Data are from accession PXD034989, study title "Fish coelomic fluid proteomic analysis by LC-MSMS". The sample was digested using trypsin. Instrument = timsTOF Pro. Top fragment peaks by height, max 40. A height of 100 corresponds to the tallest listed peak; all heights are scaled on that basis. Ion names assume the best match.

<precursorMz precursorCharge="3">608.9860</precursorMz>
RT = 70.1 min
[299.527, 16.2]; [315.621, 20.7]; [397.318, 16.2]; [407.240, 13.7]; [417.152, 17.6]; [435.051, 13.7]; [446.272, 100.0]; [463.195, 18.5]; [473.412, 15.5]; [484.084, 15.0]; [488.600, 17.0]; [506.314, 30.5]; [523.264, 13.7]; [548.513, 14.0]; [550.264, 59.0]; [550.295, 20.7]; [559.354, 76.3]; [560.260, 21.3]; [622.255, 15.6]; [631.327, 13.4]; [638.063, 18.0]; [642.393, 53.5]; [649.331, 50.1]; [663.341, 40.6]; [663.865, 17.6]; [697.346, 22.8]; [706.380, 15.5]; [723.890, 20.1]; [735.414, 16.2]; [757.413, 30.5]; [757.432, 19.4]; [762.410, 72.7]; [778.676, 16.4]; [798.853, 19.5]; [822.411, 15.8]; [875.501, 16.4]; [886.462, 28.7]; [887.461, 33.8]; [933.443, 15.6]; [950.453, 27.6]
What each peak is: 446.272 [y4] | 559.354 [y5 +L] | 706.380 [y6 +M[+15.9949]] | 950.453 [y8 +ED] | 663.341 [b6] | 762.410 [b7 +V] | 875.501 [b8 +I] | 642.393 [y6-CH4SO] | 757.413 [y7-CH4SO] | 886.462 [y8-CH4SO] | 933.443 [y8-NH3] | 523.264 [y9-H2O²⁺] | 649.331 [internal PSHVEV]
Possible sequences: {"IPSHVEVIEDM[+15.9949]LSALR": "good"}
PTMs: oxidation on M11
Error: -4.9 ppm
Explained intensity: 50%
Bonds covered: 6 of 15
Protein match: Anti-Mullerian hormone (amh, A0A674BJD0)
Measured neutral mass: 1823.936 Da
Residues whose order the peaks leave open: I1-E6, E9-D10, S13-R16